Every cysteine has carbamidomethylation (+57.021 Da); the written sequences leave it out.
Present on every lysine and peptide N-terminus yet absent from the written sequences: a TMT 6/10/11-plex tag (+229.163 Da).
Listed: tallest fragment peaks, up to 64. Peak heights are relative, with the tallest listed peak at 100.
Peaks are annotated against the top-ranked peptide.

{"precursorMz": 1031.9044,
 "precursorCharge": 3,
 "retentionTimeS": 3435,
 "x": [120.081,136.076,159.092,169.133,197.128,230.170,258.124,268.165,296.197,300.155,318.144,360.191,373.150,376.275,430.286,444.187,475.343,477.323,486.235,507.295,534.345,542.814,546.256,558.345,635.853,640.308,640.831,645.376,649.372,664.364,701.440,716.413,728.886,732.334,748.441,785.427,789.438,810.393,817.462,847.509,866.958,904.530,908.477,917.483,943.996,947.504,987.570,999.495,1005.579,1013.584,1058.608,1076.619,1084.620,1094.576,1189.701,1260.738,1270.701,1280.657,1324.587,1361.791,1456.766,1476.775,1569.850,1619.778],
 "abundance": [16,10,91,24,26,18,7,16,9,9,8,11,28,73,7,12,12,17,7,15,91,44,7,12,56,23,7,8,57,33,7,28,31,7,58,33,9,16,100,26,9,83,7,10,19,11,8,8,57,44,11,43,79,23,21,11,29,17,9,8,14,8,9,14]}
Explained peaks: {"136.08": "imm. Y", "159.09": "imm. W", "169.13": "internal PV-CO", "197.13": "internal PV", "230.17": "whole tag", "258.12": "internal AW", "268.17": "internal PVA", "300.16": "internal GEL", "373.15": "internal WGE", "376.28": "y1", "430.29": "b2", "444.19": "internal AWGE", "477.32": "y2", "486.24": "internal WGEL", "534.35": "y3", "558.35": "b4", "640.31": "internal PVAWGE", "645.38": "b5", "649.37": "y4", "716.41": "b6", "748.44": "y5", "817.46": "b7", "847.51": "y6", "904.53": "y7", "987.57": "y8-H2O", "1005.58": "y8", "1013.58": "b9", "1058.61": "y9-H2O", "1076.62": "y9", "1084.62": "b10", "1189.70": "y10", "1260.74": "y11", "1270.70": "b11", "1361.79": "y12", "1456.77": "b13", "1569.85": "b14"}
Match: SLGASATPVAWGELYTALATGVVDGTK [near certain]
Chemical formula: C134[13C]8H227N31[15N]2O43 | Intensity explained: 72% | Backbone bonds with an ion: 22 of 26 | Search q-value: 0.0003
Likely co-fragmented peptide: MLLSDGTFWPVPVVCDTNDEDVK (3+), giving y2 475.34, b5 789.44, b7 947.50, b8 1094.58, b9 1280.66, y9 1324.59, b11 1476.78, y12 1619.78

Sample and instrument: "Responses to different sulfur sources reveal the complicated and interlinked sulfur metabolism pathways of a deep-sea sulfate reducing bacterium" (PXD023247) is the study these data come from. In terms of species, the sample is from Oceanidesulfovibrio marinus. The sample: run type: fraction series; strain: CS1; material: cells. Cleavage enzyme: trypsin. The measurements used Q Exactive Plus as the mass spectrometer and HCD for fragmentation.